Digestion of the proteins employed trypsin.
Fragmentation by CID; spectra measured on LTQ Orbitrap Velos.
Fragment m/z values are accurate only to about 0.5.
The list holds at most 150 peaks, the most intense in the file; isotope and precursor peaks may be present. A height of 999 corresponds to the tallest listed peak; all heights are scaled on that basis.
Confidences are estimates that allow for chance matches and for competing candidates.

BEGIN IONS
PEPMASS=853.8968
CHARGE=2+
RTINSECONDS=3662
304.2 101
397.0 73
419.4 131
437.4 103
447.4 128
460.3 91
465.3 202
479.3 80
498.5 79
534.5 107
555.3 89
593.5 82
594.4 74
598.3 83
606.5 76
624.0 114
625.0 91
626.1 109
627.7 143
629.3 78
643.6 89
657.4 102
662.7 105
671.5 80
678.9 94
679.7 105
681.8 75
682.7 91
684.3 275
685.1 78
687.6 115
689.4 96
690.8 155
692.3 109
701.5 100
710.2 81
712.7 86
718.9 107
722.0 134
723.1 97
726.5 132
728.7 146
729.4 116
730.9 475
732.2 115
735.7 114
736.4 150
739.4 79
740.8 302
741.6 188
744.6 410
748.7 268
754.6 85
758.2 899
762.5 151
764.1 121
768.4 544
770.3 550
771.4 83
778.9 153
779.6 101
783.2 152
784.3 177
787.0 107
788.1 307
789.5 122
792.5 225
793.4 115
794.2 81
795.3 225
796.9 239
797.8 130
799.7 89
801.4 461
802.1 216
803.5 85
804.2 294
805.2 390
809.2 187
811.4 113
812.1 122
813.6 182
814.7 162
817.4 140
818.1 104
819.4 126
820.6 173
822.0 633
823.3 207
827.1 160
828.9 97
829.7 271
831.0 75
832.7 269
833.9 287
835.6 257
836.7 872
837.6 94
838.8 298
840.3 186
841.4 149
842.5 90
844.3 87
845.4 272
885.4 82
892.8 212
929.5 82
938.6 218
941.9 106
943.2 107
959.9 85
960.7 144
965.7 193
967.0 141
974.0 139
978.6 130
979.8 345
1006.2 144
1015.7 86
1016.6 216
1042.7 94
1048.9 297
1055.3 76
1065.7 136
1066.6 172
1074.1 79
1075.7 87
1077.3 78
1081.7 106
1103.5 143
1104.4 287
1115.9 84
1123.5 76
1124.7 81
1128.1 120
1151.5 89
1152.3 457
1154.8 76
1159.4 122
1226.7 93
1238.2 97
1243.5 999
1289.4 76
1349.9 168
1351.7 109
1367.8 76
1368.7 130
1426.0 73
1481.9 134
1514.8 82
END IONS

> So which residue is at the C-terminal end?
Serine, written S.

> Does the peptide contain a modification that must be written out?
No modification to report.

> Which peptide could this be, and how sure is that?
LLEGEDAHLSSSQFSS (confidence 99%)

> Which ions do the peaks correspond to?
y(5)+	555.3
y(7)+	729.4
y(9)+	979.8
y(13)+	1351.7
y(14)++	740.8
b(6)+	657.4
b(9)+	978.6
b(11)+	1152.3
b(13)+	1367.8
b(14)+	1514.8
b(14)++	758.2
b(15)++	801.4
a(6)+	629.3

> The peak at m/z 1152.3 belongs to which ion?
m/z 1152.3 is identified as b(11)+, representing the first 11 residues (LLEGEDAHLSS), charge 1+.

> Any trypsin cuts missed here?
Zero.

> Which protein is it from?
Keratin, type I cytoskeletal 14 (KRT14, P02533), residues 418 to 433.